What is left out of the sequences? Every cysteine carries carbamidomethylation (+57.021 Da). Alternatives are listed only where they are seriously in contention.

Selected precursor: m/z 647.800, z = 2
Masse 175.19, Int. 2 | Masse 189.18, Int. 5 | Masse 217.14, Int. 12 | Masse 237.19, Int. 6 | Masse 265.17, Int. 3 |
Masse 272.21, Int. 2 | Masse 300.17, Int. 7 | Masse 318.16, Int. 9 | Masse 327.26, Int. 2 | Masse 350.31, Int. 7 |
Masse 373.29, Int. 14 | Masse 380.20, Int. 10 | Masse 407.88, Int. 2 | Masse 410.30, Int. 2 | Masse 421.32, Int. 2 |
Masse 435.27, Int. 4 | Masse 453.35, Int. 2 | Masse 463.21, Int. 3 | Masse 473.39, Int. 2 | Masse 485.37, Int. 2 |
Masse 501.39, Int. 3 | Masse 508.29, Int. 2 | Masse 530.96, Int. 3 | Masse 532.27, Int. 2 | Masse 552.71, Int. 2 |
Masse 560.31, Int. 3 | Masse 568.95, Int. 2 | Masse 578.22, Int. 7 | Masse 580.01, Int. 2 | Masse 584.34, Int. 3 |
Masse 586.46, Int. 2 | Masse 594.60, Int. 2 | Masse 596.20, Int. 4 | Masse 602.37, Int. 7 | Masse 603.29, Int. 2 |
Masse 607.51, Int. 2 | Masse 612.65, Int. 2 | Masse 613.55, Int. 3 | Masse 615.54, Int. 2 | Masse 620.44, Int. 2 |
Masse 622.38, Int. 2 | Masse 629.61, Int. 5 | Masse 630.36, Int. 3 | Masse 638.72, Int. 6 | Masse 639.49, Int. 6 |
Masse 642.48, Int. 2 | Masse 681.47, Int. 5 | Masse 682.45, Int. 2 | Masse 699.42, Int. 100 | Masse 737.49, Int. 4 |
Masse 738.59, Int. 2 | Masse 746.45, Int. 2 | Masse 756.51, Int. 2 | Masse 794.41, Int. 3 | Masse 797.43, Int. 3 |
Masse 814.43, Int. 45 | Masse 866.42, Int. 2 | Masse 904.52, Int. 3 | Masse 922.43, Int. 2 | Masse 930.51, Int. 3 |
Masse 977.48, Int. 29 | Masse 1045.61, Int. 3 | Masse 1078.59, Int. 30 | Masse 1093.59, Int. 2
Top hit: SETYDPTQPTR - high, 99%
PTMs: none
Calculated mass: 1293.5837 Da
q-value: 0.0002
Observed mass: 1293.585 Da
Stretches of unproven order: S1-E2, P9-T10
Interpreted peaks: 175.19 is y1; 373.29 is y3; 501.39 is y4; 602.37 is y5; 699.42 is y6; 350.31 is y6(2+); 814.43 is y7; 977.48 is y8; 1078.59 is y9; 217.14 is b2; 318.16 is b3; 596.20 is b5; 794.41 is b7; 922.43 is b8; 584.34 is y5-H2O; 681.47 is y6-H2O; 797.43 is y7-NH3; 300.17 is b3-H2O; 463.21 is b4-H2O; 578.22 is b5-H2O; 904.52 is b8-H2O; 189.18 is a2; 603.29 is y5 13C

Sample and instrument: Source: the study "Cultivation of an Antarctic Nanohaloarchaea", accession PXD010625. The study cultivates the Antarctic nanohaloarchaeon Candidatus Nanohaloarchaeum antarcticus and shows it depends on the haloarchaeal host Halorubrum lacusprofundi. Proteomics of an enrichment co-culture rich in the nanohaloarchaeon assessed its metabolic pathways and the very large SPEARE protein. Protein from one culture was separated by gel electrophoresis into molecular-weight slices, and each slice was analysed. Cell pellet bead-beaten in RIPA buffer; proteins separated on 3-8% Tris-acetate gel, silver-stained, sliced by size range, reduced, alkylated, trypsin-digested in gel; nanoLC-MS/MS on Orbitrap Fusion Lumos. Conditions of this sample: run type: fraction series; organism: Candidatus Nanohaloarchaeum antarcticus with Halorubrum lacusprofundi (enrichment co-culture); material: cells (whole cell protein extract); extract: SDS-PAGE gel slice, in-gel trypsin digest; fraction: gel slice below 52 kDa. The proteins were cleaved with trypsin. The mass spectrometer was Orbitrap Fusion Lumos. Fragments were measured at unit resolution, so match them within 0.5 m/z.